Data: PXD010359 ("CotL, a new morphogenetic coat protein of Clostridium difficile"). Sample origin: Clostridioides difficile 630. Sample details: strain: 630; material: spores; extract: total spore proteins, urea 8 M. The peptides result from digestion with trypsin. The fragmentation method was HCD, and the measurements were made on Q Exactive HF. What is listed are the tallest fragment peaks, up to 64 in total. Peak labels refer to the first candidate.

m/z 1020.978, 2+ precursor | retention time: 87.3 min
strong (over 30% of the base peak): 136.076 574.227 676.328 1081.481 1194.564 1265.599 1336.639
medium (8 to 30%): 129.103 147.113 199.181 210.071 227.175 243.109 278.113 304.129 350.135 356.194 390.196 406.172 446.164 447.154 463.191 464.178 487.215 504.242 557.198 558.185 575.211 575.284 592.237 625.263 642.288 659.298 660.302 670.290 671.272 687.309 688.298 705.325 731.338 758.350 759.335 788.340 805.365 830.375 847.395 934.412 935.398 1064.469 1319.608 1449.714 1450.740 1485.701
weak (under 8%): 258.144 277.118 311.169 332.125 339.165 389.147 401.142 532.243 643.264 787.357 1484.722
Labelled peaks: 147.11 [y1 +K], 390.20 [y3 +NE], 504.24 [y4 +N], 575.28 [y5 +A], 676.33 [y6 +T], 805.37 [y7 +E], 934.41 [y8 +E], 1081.48 [y9 +F], 1194.56 [y10 +I], 1265.60 [y11 +A], 1336.64 [y12 +A], 1449.71 [y13 +I], 350.14 [b3 +EGY], 464.18 [b4 +N], 592.24 [b5 +Q], 705.33 [b6 +I], 847.40 [b8 +AA], 129.10 [y1-H2O], 258.14 [y2-H2O], 487.22 [y4-NH3], 659.30 [y6-NH3], 787.36 [y7-H2O], 788.34 [y7-NH3], 532.24 [y9-H2O++], 1319.61 [y12-NH3], 332.13 [b3-H2O], 446.16 [b4-H2O], 447.15 [b4-NH3], 574.23 [b5-H2O], 575.21 [b5-NH3], 687.31 [b6-H2O], 688.30 [b6-NH3], 758.35 [b7-H2O], 759.34 [b7-NH3], 830.38 [b8-NH3], 243.11 [int NQ], 277.12 [int FE], 278.11 [int YN], 356.19 [int NQI], 406.17 [int YNQ], 463.19 [int GYNQ], 136.08 [imm(Y)]
Putative IDs:
1) EGYNQIAAIFEETANNEK, 0.99
Modifications: none
Molecular formula: C88H133N23O33
Theoretical neutral mass: 2039.9436 Da
Intensity explained: 81%
Bond coverage: 14 of 17
Protein: Rubrerythrin (rbr, Q18A24)
Protein's organism: Clostridioides difficile
Neutral mass: 2039.941 Da
Order taken from the database: E1-Y3, N16-E17